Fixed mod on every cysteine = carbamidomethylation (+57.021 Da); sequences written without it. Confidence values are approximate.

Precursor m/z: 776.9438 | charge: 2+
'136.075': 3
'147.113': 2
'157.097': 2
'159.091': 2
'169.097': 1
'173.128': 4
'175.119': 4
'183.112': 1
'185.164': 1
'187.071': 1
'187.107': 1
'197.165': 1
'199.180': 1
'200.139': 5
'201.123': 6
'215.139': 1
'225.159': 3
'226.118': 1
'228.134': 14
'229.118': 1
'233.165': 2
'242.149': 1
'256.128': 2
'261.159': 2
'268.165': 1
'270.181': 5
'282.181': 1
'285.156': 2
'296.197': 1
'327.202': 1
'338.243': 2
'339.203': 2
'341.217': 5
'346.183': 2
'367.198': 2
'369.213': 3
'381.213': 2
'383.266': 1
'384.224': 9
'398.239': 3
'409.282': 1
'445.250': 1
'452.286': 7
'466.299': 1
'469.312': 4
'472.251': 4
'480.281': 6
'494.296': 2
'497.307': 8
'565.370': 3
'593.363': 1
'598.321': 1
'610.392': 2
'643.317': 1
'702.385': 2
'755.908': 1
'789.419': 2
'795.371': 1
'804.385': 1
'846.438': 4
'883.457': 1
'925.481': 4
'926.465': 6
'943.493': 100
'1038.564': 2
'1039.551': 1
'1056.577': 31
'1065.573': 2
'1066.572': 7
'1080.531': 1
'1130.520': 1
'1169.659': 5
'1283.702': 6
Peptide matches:
1) GVINILPGSGSVVGNGI	good
Modified residues: none; Formula: C68H117N19O22; Error: +7.1 ppm; Intensity explained: 70%; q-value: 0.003; Observed mass: 1551.873 Da; Peptide ends: one end was not made by the enzyme
Explained peaks: 157.097 = b2, 169.097 = int. SV-H2O, 187.107 = int. SV, 200.139 = int. IN-CO, 228.134 = int. IN, 268.165 = int. LPG, 270.181 = b3, 285.156 = y3-H2O, 327.202 = int. VIN, 341.217 = int. INI, 367.198 = b4-NH3, 384.224 = b4, 480.281 = b5-NH3, 497.307 = b5, 593.363 = b6-NH3, 610.392 = b6, 702.385 = y8, 789.419 = y9, 846.438 = y10, 925.481 = y11-H2O, 926.465 = y11-NH3, 943.493 = y11, 1038.564 = y12-H2O, 1039.551 = y12-NH3, 1056.577 = y12, 1169.659 = y13, 1283.702 = y14

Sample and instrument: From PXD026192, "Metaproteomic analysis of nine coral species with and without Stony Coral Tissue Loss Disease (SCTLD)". Experimental condition: organism: Dichocoenia stokesii; material: coral nubbin (tissue with skeleton). The proteins were cleaved with trypsin. These spectra were measured on Orbitrap Fusion Lumos.